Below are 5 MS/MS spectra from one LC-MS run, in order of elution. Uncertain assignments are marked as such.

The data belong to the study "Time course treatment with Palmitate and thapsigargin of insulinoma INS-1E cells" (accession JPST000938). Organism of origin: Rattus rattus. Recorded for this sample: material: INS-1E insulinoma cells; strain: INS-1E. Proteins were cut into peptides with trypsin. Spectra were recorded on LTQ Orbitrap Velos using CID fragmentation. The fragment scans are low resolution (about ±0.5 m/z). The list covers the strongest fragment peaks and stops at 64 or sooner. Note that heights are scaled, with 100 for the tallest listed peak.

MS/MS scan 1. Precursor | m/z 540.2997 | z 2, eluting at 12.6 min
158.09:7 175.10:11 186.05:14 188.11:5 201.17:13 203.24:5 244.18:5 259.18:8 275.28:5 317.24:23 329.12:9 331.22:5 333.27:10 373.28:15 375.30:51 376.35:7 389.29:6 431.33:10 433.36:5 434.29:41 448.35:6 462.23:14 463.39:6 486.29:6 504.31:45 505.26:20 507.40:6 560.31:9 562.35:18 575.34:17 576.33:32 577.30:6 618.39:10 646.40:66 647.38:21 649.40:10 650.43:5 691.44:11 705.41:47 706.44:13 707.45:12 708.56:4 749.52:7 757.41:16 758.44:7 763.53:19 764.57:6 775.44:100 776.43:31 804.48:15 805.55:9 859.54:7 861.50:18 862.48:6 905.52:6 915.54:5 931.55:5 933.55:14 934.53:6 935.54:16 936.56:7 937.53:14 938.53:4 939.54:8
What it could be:
#1 (itraq8)-EAAEVTR (prob. 0.90)
Peak identities: [(158.09, "y1-NH3"), (175.10, "y1"), (259.18, "y2-NH3"), (375.30, "y3"), (376.35, "y3 isotope"), (434.29, "b1"), (486.29, "y4-H2O"), (504.31, "y4"), (575.34, "y5"), (576.33, "b3"), (577.30, "b3 isotope"), (646.40, "y6"), (647.38, "y6 isotope"), (705.41, "b4"), (706.44, "b4 isotope"), (804.48, "b5"), (805.55, "b5 isotope"), (905.52, "b6")]

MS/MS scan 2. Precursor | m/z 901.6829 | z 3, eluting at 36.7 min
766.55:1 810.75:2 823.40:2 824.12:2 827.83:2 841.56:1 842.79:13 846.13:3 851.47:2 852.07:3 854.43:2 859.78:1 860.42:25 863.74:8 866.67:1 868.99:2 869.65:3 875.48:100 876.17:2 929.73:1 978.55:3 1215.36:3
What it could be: no confident match

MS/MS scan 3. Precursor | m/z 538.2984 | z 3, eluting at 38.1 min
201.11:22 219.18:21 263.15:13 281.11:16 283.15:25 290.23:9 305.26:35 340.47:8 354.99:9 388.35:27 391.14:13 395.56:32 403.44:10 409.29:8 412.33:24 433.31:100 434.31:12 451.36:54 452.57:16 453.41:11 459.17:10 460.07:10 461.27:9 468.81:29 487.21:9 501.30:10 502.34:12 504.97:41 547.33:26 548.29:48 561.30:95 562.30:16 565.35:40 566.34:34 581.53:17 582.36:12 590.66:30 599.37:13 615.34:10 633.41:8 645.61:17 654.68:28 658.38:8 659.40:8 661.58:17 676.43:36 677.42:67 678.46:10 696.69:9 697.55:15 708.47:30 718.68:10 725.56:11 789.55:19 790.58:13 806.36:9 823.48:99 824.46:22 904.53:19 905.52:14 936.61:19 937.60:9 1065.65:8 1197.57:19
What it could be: unidentified

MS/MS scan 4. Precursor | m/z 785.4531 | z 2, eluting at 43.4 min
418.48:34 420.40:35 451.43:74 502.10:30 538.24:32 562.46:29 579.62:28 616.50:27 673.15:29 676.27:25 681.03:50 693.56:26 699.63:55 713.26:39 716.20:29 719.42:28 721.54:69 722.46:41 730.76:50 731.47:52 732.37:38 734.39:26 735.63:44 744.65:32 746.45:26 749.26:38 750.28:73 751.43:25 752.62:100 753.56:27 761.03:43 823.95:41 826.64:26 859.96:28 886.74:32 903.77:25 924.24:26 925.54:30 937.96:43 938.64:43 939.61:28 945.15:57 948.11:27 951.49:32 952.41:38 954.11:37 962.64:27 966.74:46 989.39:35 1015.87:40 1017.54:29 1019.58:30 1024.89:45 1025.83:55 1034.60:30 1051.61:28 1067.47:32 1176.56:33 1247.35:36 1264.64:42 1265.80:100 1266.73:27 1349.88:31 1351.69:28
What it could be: unidentified

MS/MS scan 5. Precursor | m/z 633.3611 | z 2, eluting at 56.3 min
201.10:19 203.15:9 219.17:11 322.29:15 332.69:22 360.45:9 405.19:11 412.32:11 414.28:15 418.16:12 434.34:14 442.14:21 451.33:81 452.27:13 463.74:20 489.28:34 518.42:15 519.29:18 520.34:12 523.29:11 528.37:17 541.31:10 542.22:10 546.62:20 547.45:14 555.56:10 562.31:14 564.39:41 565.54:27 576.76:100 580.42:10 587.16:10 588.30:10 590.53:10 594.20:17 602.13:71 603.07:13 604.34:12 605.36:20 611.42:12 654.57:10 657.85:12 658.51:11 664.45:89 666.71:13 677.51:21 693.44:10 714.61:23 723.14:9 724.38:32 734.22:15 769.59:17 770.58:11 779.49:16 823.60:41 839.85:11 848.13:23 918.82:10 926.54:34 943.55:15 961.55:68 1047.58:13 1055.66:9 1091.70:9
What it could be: no reliable match